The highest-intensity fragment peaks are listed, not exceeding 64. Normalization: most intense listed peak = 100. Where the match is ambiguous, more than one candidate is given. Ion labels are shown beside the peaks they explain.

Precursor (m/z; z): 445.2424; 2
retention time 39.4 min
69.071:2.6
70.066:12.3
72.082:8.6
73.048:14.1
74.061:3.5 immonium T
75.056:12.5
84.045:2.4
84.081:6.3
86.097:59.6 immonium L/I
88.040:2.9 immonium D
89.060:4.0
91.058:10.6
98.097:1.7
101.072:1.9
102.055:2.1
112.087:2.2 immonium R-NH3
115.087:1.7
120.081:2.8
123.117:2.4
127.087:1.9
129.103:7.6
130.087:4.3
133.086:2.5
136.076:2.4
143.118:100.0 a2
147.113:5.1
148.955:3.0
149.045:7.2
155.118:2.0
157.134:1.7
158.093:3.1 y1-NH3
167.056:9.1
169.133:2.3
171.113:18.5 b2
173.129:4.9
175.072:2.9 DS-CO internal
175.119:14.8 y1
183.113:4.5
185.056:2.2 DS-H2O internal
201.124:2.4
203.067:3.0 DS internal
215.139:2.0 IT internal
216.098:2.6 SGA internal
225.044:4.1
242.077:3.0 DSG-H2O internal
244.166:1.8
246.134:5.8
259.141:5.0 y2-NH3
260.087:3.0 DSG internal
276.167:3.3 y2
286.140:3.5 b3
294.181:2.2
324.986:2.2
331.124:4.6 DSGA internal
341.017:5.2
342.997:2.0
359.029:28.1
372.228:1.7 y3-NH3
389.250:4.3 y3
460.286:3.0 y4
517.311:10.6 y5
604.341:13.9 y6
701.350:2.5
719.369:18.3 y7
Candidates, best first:
#1 GIDSGAITR (confidence 99%)
Elemental formula: C36H64N12O14 | Theoretical neutral mass: 888.4665 Da | Share of listed intensity explained: 59% | Bonds covered: 7 of 8 | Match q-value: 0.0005

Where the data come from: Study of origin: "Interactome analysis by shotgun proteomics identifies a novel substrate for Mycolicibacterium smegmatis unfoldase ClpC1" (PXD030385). The sample under study is from Mycolicibacterium smegmatis MC2 155. Digestion was done with trypsin. The peptides were measured on Q Exactive.